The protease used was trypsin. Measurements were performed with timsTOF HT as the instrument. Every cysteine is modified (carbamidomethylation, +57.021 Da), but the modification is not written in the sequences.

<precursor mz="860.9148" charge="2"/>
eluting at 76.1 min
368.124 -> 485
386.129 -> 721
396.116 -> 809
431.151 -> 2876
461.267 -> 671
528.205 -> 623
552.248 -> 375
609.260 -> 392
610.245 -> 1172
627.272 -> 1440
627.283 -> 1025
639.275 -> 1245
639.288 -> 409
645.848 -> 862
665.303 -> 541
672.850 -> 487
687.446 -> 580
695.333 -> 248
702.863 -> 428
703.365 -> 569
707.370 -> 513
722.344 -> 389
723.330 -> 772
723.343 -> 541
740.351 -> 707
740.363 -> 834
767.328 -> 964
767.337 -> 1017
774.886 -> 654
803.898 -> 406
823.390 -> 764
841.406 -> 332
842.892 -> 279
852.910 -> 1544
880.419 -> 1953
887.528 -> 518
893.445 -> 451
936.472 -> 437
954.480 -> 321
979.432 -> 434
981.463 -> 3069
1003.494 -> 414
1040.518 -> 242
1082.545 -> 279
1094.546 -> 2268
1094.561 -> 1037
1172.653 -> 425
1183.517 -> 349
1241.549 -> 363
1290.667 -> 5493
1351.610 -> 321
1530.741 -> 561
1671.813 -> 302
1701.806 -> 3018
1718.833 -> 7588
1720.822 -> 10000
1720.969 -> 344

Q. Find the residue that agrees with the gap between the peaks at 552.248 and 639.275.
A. Spacing 87.027 -> serine (S), residue mass 87.032.

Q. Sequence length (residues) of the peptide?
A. Residue count: 16.

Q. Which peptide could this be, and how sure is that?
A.
* DGSGNPVLTLQSDFDR 99%

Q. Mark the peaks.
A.
431.151 b5
528.205 b6
552.248 y4
609.260 b7-H2O
610.245 b7-NH3
627.272 b7
639.275 y5
645.848 y11(2+)
702.863 y12(2+)
703.365 y12(2+) isotope
722.344 b8-H2O
723.330 b8-NH3
740.363 b8
767.328 y6
774.886 y14(2+)
823.390 b9-H2O
841.406 b9
880.419 y7
936.472 b10-H2O
954.480 b10
981.463 y8
1082.545 b11
1094.546 y9
1290.667 y11
1530.741 y14-H2O
1720.822 parent

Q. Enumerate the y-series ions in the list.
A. y4, y5, y6, y7, y8, y9, y11, y12 and y14.

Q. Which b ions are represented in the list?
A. b5, b6, b7, b8, b9, b10 and b11.

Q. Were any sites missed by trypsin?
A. Zero.